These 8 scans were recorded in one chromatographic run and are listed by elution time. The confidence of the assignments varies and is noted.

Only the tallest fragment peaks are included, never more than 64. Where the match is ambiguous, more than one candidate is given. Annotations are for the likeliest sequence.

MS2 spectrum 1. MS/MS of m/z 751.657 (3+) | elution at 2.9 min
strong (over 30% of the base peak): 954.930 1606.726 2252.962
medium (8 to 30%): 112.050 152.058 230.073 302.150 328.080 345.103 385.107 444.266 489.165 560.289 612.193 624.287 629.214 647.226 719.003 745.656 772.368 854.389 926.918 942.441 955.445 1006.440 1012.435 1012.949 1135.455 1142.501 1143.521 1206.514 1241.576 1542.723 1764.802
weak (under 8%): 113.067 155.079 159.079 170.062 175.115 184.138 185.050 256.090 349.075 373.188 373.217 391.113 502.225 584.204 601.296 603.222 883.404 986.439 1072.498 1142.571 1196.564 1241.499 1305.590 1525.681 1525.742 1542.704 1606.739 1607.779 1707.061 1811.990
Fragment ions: 624.287: y5+, 1006.440: y9+, 1206.514: y11+ +AE, 1305.590: y12+ +V, 1606.726: y15+ +PGF, 854.389: y16++ +T, 1764.802: y17+ +G, 954.930: y19++ +GS, 1012.435: y20++ +D, 230.073: b2+ +DN, 345.103: b3+ +D, 489.165: b5+ +GS, 647.226: b7+ +GT, 942.441: y9-CH4SO+, 1542.723: y15-CH4SO+, 328.080: b3-NH3+, 629.214: b7-H2O+, 745.656: precursor-H2O+++, 302.150: PGF internal, 601.296: PGFVAE internal
Peptide call: DNDGSGTPGFVAESTGHQM[Oxidation]SSR (0.90)

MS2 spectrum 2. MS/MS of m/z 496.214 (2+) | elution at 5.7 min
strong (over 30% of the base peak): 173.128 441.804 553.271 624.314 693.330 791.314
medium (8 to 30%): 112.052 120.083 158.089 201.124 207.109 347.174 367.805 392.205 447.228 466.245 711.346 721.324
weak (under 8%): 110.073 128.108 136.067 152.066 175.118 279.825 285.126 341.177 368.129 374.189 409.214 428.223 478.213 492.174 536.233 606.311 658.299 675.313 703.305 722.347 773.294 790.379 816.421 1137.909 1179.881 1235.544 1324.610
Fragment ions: 175.118: y1+ +R, 409.214: y3+ +SF, 466.245: y4+ +G, 553.271: y5+ +S, 624.314: y6+ +A, 791.314: y7+ +S[Phospho], 201.124: b2+ +SL, 368.129: b3+ +S[Phospho], 158.089: y1-NH3+, 606.311: y6-H2O+, 693.330: y7-H3PO4+, 773.294: y7-H2O+, 347.174: y7-H3PO4++, 341.177: b4-H3PO4+, 428.223: b5-H3PO4+, 173.128: a2+, 447.228: precursor-H3PO4++, 120.083: immonium F
Peptide call: SLS[Phospho]ASGSFR (0.99)

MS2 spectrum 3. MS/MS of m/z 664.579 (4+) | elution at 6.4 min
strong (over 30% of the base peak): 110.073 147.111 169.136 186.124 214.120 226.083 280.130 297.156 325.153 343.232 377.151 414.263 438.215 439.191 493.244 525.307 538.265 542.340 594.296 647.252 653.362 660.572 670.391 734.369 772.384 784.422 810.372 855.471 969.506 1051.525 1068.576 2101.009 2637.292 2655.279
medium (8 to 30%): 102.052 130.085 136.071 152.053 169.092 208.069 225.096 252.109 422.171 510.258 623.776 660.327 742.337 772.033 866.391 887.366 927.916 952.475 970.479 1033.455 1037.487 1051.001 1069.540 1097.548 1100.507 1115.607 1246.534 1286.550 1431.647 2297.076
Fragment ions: 147.111: y1+ +K, 343.232: y3+ +PV, 414.263: y4+ +A, 542.340: y5+ +Q, 670.391: y6+ +Q, 784.422: y7+ +N, 855.471: y8+ +A, 969.506: y9+ +N, 1068.576: y10+ +V, 2101.009: y19+, 1051.001: y19++, 772.033: y21+++ +NV, 130.085: y1-NH3+, 525.307: y5-NH3+, 653.362: y6-NH3+, 952.475: y9-NH3+, 970.479: y17-NH3++, 2297.076: y21-NH3+, 225.096: b2-H2O+, 226.083: b2-NH3+, 325.153: b3-NH3+, 438.215: b4-H2O+, 439.191: b4-NH3+, 538.265: b5-NH3+, 594.296: b6-H2O+, 810.372: b8-H2O+, 1037.487: b10-H2O+, 927.916: b17-NH3++, 660.327: precursor-NH3++++, 2655.279: precursor+, 186.124: NV-CO internal, 214.120: NV internal, 252.109: NH internal, 297.156: QAP internal, 110.073: immonium H, 660.572: precursor-NH3++++ iso1
Peptide call: QNVNVGSEINHEHEVNANQQAPVK (0.90)

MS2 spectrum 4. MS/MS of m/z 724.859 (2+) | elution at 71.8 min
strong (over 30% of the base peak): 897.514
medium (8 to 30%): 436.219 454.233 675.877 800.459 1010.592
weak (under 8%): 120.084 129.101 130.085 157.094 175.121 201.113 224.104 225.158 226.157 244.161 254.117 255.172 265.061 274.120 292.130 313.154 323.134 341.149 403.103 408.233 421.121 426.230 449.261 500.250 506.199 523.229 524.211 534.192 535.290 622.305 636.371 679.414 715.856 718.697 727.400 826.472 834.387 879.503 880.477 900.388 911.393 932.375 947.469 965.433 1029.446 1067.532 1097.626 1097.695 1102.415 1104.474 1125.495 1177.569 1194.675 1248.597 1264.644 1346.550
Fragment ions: 175.121: y1+ +R, 800.459: y7+, 897.514: y8+ +P, 449.261: y8++, 1010.592: y9+ +L, 1097.626: y10+ +S, 265.061: b2+ +S[Phospho]P, 879.503: y8-H2O+, 880.477: y8-NH3+, 254.117: b3-H3PO4+, 341.149: b4-H3PO4+, 454.233: b5-H3PO4+, 534.192: b5-H2O+, 675.877: precursor-H3PO4++, 715.856: precursor-H2O++
Peptide call: S[Phospho]PSSLPPSLSLQR (0.75); SPS[Phospho]SLPPSLSLQR (0.20)
The site of the modification is ambiguous.

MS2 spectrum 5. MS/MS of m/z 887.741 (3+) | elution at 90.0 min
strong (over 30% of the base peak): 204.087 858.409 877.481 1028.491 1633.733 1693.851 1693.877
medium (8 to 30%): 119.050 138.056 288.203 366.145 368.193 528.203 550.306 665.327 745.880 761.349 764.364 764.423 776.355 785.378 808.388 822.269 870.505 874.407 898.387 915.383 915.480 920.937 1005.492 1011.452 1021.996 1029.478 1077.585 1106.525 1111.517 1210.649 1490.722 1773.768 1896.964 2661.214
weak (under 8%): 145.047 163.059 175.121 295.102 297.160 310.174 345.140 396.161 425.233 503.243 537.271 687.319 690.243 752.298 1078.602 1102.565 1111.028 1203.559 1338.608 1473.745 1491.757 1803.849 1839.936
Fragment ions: 175.121: y1+ +R, 761.349: y6+, 858.409: y7+ +P, 1005.492: y8+ +F, 503.243: y8++, 1106.525: y9+ +T, 1633.733: y15+, 1028.491: b9+, 1803.849: b17+, 898.387: b8-NH3+, 1011.452: b9-NH3+, 2661.214: precursor+, 345.140: TDQ internal, 368.193: PAGAA internal
Peptide call: DNIDTDQIIPAGAAC[Carbamidomethyl]TFPSNQQER (0.90)

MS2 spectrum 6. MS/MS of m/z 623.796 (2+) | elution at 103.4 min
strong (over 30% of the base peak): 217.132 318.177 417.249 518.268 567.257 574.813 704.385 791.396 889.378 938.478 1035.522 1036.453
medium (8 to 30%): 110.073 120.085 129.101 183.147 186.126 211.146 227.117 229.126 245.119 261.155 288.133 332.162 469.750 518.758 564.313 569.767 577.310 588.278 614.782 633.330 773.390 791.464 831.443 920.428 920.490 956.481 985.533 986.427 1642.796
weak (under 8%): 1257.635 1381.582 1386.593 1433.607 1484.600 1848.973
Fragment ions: 261.155: y3+ +GGK, 318.177: y4+ +G, 417.249: y5+ +V, 564.313: y6+ +F, 889.378: y9+ +SAS[Phospho], 1036.453: y10+ +F, 567.257: y11++ +P, 211.146: b2+ +LP, 986.427: b9+, 129.101: y1-H2O+, 186.126: y2-H2O+, 633.330: y7-H3PO4+, 704.385: y8-H3PO4+, 791.396: y9-H3PO4+, 938.478: y10-H3PO4+, 1035.522: y11-H3PO4+, 518.268: y11-H3PO4++, 831.443: b8-H3PO4+, 183.147: a2+, 574.813: precursor-H3PO4++, 614.782: precursor-H2O++, 332.162: PFS internal
Peptide call: LPFSAS[Phospho]FVGGGK (0.80); LPFS[Phospho]ASFVGGGK (0.20)
The site of the modification is ambiguous.

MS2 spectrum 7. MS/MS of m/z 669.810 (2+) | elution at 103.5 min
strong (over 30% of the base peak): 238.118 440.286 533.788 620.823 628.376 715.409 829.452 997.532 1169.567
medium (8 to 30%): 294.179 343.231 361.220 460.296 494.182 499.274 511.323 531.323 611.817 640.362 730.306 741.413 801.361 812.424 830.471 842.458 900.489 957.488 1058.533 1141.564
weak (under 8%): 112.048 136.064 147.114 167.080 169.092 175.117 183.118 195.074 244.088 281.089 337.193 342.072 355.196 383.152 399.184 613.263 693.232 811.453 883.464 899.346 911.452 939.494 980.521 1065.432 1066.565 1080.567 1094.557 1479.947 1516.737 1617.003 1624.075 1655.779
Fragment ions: 175.117: y1+ +R, 361.220: y3+ +SV, 531.323: y5+ +AV, 628.376: y6+ +P, 715.409: y7+ +S, 829.452: y8+ +N, 900.489: y9+ +A, 997.532: y10+ +P, 499.274: y10++, 342.072: b3+ +SSS[Phospho], 1065.432: b11+, 811.453: y8-H2O+, 812.424: y8-NH3+, 883.464: y9-NH3+, 980.521: y10-NH3+, 1066.565: y11-H3PO4+, 533.788: y11-H3PO4++, 244.088: b3-H3PO4+, 613.263: b7-H3PO4+, 693.232: b7-H2O+, 620.823: precursor-H3PO4++, 355.196: SPAV internal
Peptide call: SSS[Phospho]PANSPAVSVR (0.95)

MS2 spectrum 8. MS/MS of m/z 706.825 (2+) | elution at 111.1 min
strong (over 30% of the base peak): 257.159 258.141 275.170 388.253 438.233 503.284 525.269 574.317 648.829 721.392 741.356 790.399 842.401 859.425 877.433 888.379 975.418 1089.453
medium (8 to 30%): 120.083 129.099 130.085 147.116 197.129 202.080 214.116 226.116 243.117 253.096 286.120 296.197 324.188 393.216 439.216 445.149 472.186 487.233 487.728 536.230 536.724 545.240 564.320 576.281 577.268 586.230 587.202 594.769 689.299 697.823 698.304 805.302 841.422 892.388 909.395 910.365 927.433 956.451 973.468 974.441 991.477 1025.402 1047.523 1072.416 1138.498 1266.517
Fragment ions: 147.116: y1+ +K, 275.170: y2+ +Q, 388.253: y3+ +L, 503.284: y4+ +D, 927.433: y7+ +S[Phospho]TR, 910.365: b8+, 1025.402: b9+ +D, 1138.498: b10+ +L, 1266.517: b11+ +Q, 130.085: y1-NH3+, 257.159: y2-H2O+, 258.141: y2-NH3+, 576.281: y9-H2O++, 697.823: precursor-H2O++, 698.304: precursor-NH3++
Peptide call: DGAELS[Phospho]TRDLQK (0.80); DGAELST[Phospho]RDLQK (0.10)
The site of the modification is ambiguous.

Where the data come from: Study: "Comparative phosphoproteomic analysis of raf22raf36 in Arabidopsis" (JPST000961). The material is from Arabidopsis thaliana. The study examines how the Raf-like kinases Raf36 and Raf22, which act downstream of SnRK2 kinases, shape abscisic acid (ABA) signalling in Arabidopsis. Phosphoproteomes of wild-type and raf22raf36-1 double mutant plants were compared to find proteins phosphorylated downstream of these kinases. Proteolytic enzyme: trypsin. Measurements were performed with TripleTOF 5600 as the instrument.